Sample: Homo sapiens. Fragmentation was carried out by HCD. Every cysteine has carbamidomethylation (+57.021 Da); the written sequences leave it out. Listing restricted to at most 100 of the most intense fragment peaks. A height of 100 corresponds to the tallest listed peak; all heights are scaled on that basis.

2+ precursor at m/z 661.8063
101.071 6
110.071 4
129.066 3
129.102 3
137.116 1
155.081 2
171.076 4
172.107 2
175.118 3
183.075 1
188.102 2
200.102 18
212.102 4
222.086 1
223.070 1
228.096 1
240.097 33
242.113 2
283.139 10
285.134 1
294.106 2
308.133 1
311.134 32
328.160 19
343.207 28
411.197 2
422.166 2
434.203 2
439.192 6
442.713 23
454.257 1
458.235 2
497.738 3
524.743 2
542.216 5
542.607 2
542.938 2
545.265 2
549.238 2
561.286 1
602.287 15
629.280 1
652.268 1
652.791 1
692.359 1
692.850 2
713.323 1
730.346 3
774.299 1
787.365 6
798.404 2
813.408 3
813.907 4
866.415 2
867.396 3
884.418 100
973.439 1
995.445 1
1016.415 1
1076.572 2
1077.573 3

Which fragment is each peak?
175.118 is y1, 343.207 is y3, 458.235 is y4, 545.265 is y5, 602.287 is y6, 730.346 is y7, 787.365 is y8, 884.418 is y9, 442.713 is y9(2+), 240.097 is b2, 311.134 is b3, 439.192 is b4, 713.323 is y7-NH3, 866.415 is y9-H2O, 867.396 is y9-NH3, 434.203 is y9-NH3(2+), 995.445 is y10-NH3, 497.738 is y10-H2O(2+), 222.086 is b2-H2O, 223.070 is b2-NH3, 294.106 is b3-NH3, 422.166 is b4-NH3, 212.102 is a2, 283.139 is a3, 411.197 is a4, 155.081 is internal PG, 172.107 is internal QA-CO, 200.102 is internal QA, 328.160 is internal QAQ, 542.216 is internal PGQGSD, 101.071 is Q immonium

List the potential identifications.
[-17.0265]-QQAQPGQGSDPAR (99%)

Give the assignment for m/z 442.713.
That's y9(2+) at m/z 442.713, in other words the last 9 residues (PGQGSDPAR), charge 2+.

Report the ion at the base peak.
m/z 884.418 is assigned as y9, that is, the last 9 residues (PGQGSDPAR), charge 1+.

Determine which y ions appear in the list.
y1, y3, y4, y5, y6, y7, y8 and y9.

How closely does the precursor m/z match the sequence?
From the calculated m/z, 661.8078, an error of -2.3 ppm follows.